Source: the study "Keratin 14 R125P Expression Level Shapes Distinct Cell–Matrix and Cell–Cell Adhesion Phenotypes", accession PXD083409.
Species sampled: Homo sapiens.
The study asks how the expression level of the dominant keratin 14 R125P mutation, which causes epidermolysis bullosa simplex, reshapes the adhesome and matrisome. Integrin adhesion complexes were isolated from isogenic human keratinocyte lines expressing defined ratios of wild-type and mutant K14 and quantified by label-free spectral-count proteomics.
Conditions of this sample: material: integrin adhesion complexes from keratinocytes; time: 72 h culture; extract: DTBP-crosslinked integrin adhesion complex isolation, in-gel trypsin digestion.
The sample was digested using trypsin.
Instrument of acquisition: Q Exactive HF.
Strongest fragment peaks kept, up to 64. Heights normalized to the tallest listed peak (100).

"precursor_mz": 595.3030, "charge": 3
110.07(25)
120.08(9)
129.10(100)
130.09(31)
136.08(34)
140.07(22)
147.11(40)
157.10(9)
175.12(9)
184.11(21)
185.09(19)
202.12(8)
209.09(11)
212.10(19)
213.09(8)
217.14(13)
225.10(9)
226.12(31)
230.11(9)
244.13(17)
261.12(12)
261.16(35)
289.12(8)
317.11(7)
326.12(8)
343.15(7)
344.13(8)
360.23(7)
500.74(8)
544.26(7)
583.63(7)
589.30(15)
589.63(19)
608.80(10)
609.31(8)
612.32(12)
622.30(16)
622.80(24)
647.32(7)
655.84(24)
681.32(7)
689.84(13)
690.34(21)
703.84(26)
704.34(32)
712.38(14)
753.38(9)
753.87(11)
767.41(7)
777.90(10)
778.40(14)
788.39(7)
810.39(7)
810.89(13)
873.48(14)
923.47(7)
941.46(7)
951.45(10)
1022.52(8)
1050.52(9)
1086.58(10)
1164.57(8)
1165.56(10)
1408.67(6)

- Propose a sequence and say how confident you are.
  {"QTMLSHYRPFYVNK": "99%"}

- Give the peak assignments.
  y1-H2O at 129.10, y1 at 147.11, y2 at 261.16, imm. Y at 136.08, b11-NH3(2+) at 704.34, y1-NH3 at 130.09, b11-H2O(2+) at 703.84, imm. H at 110.07, b10-NH3(2+) at 622.80, y10(2+) at 655.84, precursor-NH3(3+) at 589.63, b2-H2O at 212.10, y2-NH3 at 244.13, b10-H2O(2+) at 622.30, precursor-H2O(3+) at 589.30, y12(2+) iso1 at 778.40, y11(2+) at 712.38, b13-NH3(2+) at 810.89, y9(2+) at 612.32, b12-NH3(2+) at 753.87, y12(2+) at 777.90, y8 at 1086.58, int SH at 225.10, b2 at 230.11, b12-H2O(2+) at 753.38, imm. F at 120.08, a2 at 202.12, b8-NH3(2+) at 500.74, b3-NH3 at 344.13, b2-NH3 at 213.09, b13-H2O(2+) at 810.39, y10-NH3(2+) at 647.32, b3-H2O at 343.15, y3 at 360.23, y6 at 767.41, int SHYR at 544.26